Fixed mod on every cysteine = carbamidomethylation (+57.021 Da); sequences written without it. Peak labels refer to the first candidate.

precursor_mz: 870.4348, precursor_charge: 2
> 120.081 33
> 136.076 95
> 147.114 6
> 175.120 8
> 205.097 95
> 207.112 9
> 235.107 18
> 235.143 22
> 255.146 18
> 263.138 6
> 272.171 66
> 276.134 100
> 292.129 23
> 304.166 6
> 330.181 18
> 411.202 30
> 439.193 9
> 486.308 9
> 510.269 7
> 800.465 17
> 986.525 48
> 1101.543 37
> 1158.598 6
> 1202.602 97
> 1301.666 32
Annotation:
276.134 b3
1202.602 y11
136.076 imm Y
205.097 b2
272.171 y2
986.525 y9
1101.543 y10
120.081 imm F
1301.666 y12
411.202 a4
292.129 internal-GAY
235.143 internal-YV-CO
235.107 internal-AY
255.146 y2-NH3
800.465 y7
207.112 internal-AY-CO
439.193 b4
486.308 y4
175.120 y1
263.138 internal-YV
ID: FGAYVTDGETNVTIPR
Match probability: 99%
Alternative assignments: none close
Mods: none
Molecular formula: C77H118N20O26
Monoisotopic mass: 1738.8526 Da

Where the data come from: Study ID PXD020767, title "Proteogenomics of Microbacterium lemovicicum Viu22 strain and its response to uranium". The biological material was derived from Microbacterium sp. LEw-1055. Recorded for this sample: strain: Viu22. The peptides result from digestion with trypsin. The instrument was Q Exactive HF.